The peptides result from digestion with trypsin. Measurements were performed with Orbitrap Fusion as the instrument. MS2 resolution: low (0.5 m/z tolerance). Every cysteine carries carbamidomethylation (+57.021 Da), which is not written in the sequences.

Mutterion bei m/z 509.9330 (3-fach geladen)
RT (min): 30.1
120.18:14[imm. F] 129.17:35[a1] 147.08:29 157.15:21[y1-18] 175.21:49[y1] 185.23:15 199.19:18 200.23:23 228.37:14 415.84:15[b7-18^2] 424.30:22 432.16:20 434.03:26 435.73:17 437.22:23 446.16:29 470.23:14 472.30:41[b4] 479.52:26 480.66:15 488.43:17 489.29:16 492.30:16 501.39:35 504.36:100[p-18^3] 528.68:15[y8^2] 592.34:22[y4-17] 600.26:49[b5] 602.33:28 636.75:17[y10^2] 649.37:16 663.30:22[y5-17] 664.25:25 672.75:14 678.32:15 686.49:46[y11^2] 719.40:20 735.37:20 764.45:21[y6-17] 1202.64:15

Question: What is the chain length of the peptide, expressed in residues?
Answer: Number of residues: 12.

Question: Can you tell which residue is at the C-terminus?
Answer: Arginine (R).

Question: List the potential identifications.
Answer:
#1 RVSEQFTAMFRR (confidence 0.99)

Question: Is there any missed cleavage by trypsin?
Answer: Count: 2. Location: after R1 and R11.

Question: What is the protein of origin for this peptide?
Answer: Tubulin beta-4 chain (TUBB4, P24636), residues 380 to 391 (other genes whose proteins hold it: 15).